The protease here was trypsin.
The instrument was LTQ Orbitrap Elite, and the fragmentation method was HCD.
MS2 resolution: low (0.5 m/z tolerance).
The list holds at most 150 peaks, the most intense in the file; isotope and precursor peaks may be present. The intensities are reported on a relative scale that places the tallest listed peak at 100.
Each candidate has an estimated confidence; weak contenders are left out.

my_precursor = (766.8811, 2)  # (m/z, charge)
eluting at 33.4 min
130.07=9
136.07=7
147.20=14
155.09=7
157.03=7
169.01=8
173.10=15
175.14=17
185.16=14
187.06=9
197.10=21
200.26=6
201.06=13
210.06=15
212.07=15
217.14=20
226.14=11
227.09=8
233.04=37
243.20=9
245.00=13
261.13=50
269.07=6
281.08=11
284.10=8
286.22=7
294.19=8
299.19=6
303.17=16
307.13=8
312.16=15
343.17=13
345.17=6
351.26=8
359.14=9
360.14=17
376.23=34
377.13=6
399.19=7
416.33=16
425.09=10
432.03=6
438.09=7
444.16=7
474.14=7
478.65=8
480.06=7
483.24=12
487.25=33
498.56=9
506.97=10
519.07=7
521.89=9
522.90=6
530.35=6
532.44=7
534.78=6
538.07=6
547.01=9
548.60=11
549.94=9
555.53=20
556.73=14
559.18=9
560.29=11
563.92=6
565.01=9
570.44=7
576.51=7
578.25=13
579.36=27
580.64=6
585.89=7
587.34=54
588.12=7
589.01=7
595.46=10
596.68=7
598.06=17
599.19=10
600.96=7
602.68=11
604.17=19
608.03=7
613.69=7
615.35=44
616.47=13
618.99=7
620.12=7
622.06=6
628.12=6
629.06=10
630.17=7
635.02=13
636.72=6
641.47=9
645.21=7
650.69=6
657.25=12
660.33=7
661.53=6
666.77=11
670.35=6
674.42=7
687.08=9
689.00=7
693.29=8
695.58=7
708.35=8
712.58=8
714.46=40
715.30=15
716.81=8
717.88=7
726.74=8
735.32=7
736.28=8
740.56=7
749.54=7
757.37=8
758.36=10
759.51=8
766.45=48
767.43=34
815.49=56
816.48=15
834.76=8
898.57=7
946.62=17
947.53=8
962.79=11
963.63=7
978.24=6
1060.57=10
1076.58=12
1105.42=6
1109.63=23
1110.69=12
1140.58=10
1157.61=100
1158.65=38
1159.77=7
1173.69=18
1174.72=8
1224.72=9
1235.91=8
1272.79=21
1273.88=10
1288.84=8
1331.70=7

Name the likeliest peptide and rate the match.
M[Oxidation]LDPNMTVQALQR (confidence 0.99)

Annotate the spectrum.
m/z 1157.61: y10
m/z 815.49: y7
m/z 587.34: b5
m/z 261.13: b2
m/z 615.35: y5
m/z 714.46: y6
m/z 1158.65: y10 isotope
m/z 233.04: a2
m/z 376.23: b3
m/z 487.25: y4
m/z 579.36: y10(2+)
m/z 1272.79: y11
m/z 175.14: y1
m/z 946.62: y8
m/z 303.17: y2
m/z 416.33: y3
m/z 715.30: y6 isotope
m/z 816.48: y7 isotope
m/z 616.47: y5 isotope
m/z 1140.58: y10-NH3
m/z 1060.57: y9
m/z 1273.88: y11 isotope
m/z 559.18: a5
m/z 243.20: b2-H2O
m/z 947.53: y8 isotope
m/z 286.22: y2-NH3
m/z 377.13: b3 isotope

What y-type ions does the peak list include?
y1, y2, y3, y4, y5, y6, y7, y8, y9, y10 and y11.